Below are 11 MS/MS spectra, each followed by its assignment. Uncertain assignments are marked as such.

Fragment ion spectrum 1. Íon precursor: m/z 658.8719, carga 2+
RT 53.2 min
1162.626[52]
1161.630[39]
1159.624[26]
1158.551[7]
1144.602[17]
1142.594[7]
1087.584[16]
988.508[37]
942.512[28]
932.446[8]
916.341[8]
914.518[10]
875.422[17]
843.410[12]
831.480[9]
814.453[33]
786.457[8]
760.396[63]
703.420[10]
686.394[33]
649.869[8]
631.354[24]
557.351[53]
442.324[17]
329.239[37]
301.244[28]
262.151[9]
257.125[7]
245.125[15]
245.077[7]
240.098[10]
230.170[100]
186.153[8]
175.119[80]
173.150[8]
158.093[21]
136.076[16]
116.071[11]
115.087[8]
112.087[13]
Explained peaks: 175.119 y(1), 262.151 y(2), 631.354 y(5), 760.396 y(6), 875.422 y(7), 988.508 y(8), 329.239 b(1), 442.324 b(2), 557.351 b(3), 686.394 b(4), 814.453 b(5), 942.512 b(6), 158.093 y(1)-NH3, 245.125 y(2)-NH3, 301.244 a(1), 786.457 a(5), 914.518 a(6), 649.869 precursor-H2O++, 245.077 int. DE, 257.125 int. QQ, 112.087 immonium R-NH3, 230.170 cleaved tag
Rank 1: (tmt)-VIDEQQISR, probability 0.99
PTMs: a TMT 6/10/11-plex tag on the N-terminus
Molecular formula: C53[13C]4H98N15[15N]O19
Mass error: -0.5 ppm
Protein: Transcriptional regulator ATRX homolog (XNP, Q9GQN5)

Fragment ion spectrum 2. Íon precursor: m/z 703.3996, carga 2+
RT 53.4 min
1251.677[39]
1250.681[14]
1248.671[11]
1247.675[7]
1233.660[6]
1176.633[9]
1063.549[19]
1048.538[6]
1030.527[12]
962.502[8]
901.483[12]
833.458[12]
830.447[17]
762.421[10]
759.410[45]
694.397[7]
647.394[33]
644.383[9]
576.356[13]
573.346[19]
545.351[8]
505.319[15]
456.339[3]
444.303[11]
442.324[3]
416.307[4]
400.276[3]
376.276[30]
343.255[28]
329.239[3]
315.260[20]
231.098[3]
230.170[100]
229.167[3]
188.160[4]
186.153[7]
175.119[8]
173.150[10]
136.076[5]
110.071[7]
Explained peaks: 376.276 y(1), 505.319 y(2), 576.356 y(3), 647.394 y(4), 762.421 y(5), 833.458 y(6), 962.502 y(7), 1063.549 y(8), 343.255 b(1), 444.303 b(2), 573.346 b(3), 644.383 b(4), 759.410 b(5), 830.447 b(6), 901.483 b(7), 1030.527 b(8), 315.260 a(1), 416.307 a(2), 545.351 a(3), 694.397 precursor-H2O++, 231.098 int. TE, 230.170 cleaved tag
Rank 1: (tmt)-LTEADAAEK(tmt), probability 0.99
PTMs: a TMT 6/10/11-plex tag on the N-terminus and a TMT 6/10/11-plex tag on K9
Molecular formula: C55[13C]8H106N12[15N]2O21
Mass error: -1.4 ppm
Protein: La protein homolog (La, P40796)

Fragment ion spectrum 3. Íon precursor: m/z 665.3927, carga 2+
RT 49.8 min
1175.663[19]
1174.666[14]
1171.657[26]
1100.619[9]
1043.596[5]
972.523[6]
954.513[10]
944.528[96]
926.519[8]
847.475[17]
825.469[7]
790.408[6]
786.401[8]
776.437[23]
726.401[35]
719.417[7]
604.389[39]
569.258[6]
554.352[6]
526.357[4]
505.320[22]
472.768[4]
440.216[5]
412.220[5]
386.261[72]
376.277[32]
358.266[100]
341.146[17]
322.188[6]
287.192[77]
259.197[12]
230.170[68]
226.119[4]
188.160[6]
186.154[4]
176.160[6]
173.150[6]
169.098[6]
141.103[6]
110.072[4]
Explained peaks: 376.277 y(1), 505.320 y(2), 604.389 y(3), 719.417 y(4), 776.437 y(5), 847.475 y(6), 944.528 y(7), 472.768 y(7)++, 1043.596 y(8), 287.192 b(1), 386.261 b(2), 554.352 b(4), 726.401 b(6), 825.469 b(7), 954.513 b(8), 926.519 y(7)-H2O, 259.197 a(1), 358.266 a(2), 526.357 a(4), 141.103 int. PA-CO, 169.098 int. PA, 226.119 int. PAG, 341.146 int. PAGD, 440.216 int. PAGDV, 569.258 int. PAGDVE, 230.170 cleaved tag
Rank 1: (tmt)-GVPAGDVEK(tmt), probability 0.99
PTMs: a TMT 6/10/11-plex tag on the N-terminus and a TMT 6/10/11-plex tag on K9
Molecular formula: C53[13C]8H102N12[15N]2O18
Mass error: +0.2 ppm
Protein: Cytochrome c-2 (Cyt-c-p, P84029)

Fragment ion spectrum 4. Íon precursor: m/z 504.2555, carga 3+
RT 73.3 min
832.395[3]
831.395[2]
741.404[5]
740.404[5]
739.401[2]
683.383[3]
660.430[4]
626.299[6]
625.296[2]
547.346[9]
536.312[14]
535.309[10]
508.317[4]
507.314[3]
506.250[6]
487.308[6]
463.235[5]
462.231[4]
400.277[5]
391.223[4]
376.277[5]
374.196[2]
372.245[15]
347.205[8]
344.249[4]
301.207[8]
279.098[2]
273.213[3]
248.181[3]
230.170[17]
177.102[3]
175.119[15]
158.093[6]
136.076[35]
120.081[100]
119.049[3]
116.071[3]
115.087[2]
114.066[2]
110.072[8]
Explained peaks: 175.119 y(1), 347.205 y(3), 462.231 y(4), 625.296 y(5), 301.207 b(1), 372.245 b(2), 535.309 b(3), 739.401 b(5), 158.093 y(1)-NH3, 273.213 a(1), 344.249 a(2), 507.314 a(3), 279.098 int. YD, 120.081 immonium F, 136.076 immonium Y, 230.170 cleaved tag
Rank 1: (tmt)-AAYFGFYDTAR, probability 0.99
PTMs: a TMT 6/10/11-plex tag on the N-terminus
Molecular formula: C69[13C]4H100N15[15N]O19
Mass error: -0.6 ppm
Protein: ADP,ATP carrier protein (sesB, Q26365)

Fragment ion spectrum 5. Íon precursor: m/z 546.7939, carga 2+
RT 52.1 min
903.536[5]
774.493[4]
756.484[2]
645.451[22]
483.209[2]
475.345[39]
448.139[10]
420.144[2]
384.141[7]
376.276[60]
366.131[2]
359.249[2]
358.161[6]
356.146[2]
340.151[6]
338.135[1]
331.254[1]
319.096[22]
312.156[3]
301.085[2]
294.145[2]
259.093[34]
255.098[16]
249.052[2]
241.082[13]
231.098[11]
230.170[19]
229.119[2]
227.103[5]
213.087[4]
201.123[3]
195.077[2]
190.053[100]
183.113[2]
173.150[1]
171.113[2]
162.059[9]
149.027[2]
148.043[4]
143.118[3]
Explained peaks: 376.276 y(1), 475.345 y(2), 645.451 y(4), 774.493 y(5), 903.536 y(6), 190.053 b(1), 319.096 b(2), 448.139 b(3), 359.249 y(1)-NH3, 756.484 y(5)-H2O, 255.098 b(2)-CH4SO, 301.085 b(2)-H2O, 384.141 b(3)-CH4SO, 483.209 b(4)-CH4SO, 162.059 a(1), 420.144 a(3), 143.118 int. VA-CO, 171.113 int. VA, 201.123 int. EV-CO, 229.119 int. EV, 231.098 int. EE-CO, 241.082 int. EE-H2O, 259.093 int. EE, 340.151 int. EEV-H2O, 358.161 int. EEV, 230.170 cleaved tag
Rank 1: (ac)-M(ox)EEVAVK(tmt), probability 0.99
PTMs: acetylation on the N-terminus, oxidation on M1 and a TMT 6/10/11-plex tag on K7
Molecular formula: C44[13C]4H82N9[15N]O16S
Mass error: -0.3 ppm
Protein: Chromosomal protein D1 (D1, P22058)

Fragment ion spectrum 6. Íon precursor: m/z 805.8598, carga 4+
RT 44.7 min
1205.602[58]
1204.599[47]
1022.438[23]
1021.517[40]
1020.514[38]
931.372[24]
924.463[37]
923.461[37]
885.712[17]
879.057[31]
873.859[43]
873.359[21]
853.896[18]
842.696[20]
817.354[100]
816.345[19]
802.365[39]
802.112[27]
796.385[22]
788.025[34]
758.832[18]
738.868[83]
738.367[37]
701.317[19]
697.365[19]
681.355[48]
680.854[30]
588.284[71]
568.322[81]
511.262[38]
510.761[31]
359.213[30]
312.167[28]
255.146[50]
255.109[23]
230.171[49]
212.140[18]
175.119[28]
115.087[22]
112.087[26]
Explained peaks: 175.119 y(1), 568.322 y(6), 697.365 y(7), 923.461 y(9), 1020.514 y(10), 510.761 y(10)++, 1204.599 y(12), 680.854 y(13)++, 738.367 y(14)++, 359.213 b(1), 588.284 b(3), 817.354 b(5), 873.359 b(13)++, 255.146 y(2)-NH3, 312.167 y(3)-NH3, 112.087 immonium R-NH3, 230.171 cleaved tag, 511.262 y(10)++ isotope, 681.355 y(13)++ isotope, 873.859 b(13)++ isotope, 924.463 y(9) isotope, 1021.517 y(10) isotope, 1205.602 y(12) isotope
Rank 1: (tmt)-ENDNDTPRNDDDDDRPSPPEEPAAGPR, probability 0.90
PTMs: a TMT 6/10/11-plex tag on the N-terminus
Molecular formula: C126[13C]4H199N40[15N]O55
Mass error: -1.2 ppm
Protein: Proteasome subunit alpha type-1 (Prosalpha6, P12881)

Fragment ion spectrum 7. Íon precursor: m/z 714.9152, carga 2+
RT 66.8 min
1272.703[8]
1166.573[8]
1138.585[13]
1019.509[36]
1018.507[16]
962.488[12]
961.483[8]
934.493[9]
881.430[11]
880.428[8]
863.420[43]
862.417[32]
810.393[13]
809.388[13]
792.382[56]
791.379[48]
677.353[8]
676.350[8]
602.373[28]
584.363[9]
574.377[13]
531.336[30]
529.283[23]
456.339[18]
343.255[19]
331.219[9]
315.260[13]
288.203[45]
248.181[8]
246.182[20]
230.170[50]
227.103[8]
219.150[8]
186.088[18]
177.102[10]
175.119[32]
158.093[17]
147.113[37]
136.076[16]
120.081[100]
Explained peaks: 175.119 y(1), 288.203 y(2), 343.255 b(1), 456.339 b(2), 158.093 y(1)-NH3, 315.260 a(1), 230.170 cleaved tag
Rank 1: (tmt)-IILPEGSSDIR, probability 0.90
PTMs: a TMT 6/10/11-plex tag on the N-terminus
Molecular formula: C60[13C]4H110N15[15N]O20
Mass error: -2.0 ppm

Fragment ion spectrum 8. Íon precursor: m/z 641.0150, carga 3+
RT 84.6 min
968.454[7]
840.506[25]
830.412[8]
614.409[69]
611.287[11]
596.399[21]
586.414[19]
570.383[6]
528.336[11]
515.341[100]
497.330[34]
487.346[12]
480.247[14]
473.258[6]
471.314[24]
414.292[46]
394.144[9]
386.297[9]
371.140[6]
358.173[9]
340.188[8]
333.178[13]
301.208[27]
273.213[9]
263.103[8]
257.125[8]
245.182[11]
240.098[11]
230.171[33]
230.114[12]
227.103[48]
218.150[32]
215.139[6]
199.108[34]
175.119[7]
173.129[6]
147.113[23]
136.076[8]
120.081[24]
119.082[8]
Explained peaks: 175.119 y(1), 473.258 b(2), 830.412 b(5), 120.081 immonium F, 230.171 cleaved tag
Rank 1: (tmt)-ENLEDSLSLQQFLR, probability 0.60

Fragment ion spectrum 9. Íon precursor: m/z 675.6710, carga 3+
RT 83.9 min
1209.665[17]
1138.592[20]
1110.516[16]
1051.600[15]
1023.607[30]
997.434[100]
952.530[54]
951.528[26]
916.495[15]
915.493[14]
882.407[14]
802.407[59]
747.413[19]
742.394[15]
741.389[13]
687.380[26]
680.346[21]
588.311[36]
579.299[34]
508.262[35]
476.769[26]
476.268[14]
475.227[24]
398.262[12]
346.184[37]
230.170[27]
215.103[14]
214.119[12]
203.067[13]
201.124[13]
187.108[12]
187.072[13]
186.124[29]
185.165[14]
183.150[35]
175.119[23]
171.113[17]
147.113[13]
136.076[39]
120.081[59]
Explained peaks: 175.119 y(1), 346.184 y(3), 475.227 y(4), 588.311 y(5), 687.380 y(6), 802.407 y(7), 915.493 y(8), 508.262 b(2), 579.299 b(3), 680.346 b(4), 882.407 b(6), 997.434 b(7), 1110.516 b(8), 187.072 int. DA, 187.108 int. DV-CO, 203.067 int. SD, 215.103 int. DV, 136.076 immonium Y, 230.170 cleaved tag, 916.495 y(8) isotope
Rank 1: (tmt)-YDATSDDLIDVIEGNR, probability 0.99
PTMs: a TMT 6/10/11-plex tag on the N-terminus
Molecular formula: C83[13C]4H138N21[15N]O33
Mass error: +0.5 ppm
Protein: Guanylate binding protein 128up (128up, P32234)

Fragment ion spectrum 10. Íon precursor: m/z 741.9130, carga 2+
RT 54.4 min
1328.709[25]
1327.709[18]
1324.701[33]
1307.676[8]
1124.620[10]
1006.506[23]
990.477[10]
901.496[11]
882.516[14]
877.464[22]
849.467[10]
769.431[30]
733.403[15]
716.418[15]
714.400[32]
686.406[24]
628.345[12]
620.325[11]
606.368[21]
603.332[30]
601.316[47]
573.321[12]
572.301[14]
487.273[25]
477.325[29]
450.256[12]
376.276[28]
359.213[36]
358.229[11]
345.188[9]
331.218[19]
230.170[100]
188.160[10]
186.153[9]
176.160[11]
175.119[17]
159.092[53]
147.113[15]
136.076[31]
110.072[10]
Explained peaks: 376.276 y(1), 477.325 y(2), 606.368 y(3), 769.431 y(4), 882.516 y(5), 1124.620 y(7), 359.213 b(1), 487.273 b(2), 601.316 b(3), 714.400 b(4), 877.464 b(5), 1006.506 b(6), 331.218 a(1), 573.321 a(3), 686.406 a(4), 849.467 a(5), 733.403 precursor-NH3++, 136.076 immonium Y, 230.170 cleaved tag
Rank 1: (tmt)-EQNLYETK(tmt), probability 0.99
PTMs: a TMT 6/10/11-plex tag on the N-terminus and a TMT 6/10/11-plex tag on K8
Molecular formula: C60[13C]8H109N13[15N]2O21
Mass error: -1.2 ppm
Protein: GM02445p (Dmel\CG11679, Q9VXQ8)

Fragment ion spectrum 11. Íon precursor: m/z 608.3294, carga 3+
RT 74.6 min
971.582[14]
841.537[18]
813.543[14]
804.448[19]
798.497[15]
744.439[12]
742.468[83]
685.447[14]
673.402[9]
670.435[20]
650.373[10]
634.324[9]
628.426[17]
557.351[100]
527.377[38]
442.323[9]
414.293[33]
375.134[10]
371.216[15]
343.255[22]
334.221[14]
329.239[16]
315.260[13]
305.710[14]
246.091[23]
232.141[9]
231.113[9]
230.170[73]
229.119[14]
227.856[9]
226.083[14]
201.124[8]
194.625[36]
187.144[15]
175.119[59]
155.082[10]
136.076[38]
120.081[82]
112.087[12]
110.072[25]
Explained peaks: 175.119 y(1), 194.625 y(3)++, 329.239 b(1), 442.323 b(2), 557.351 b(3), 670.435 b(4), 798.497 b(5), 371.216 y(3)-NH3, 112.087 immonium R-NH3, 120.081 immonium F, 230.170 cleaved tag
Rank 1: (tmt)-VLDIQFNFNDGRR, probability 0.99
PTMs: a TMT 6/10/11-plex tag on the N-terminus
Molecular formula: C78[13C]4H128N23[15N]O23
Mass error: -1.4 ppm
Protein: LD07162p (vig, Q9V426)

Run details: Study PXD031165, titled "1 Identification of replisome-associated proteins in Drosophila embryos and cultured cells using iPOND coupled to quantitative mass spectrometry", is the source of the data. The sample analysed here came from Drosophila melanogaster. Sample details: extract: iPOND streptavidin pull-down of EdU-labelled nascent chromatin; multiplexed conditions: EdU pulse and thymidine chase replicates. The digest was prepared with trypsin. Ions fragmented via HCD.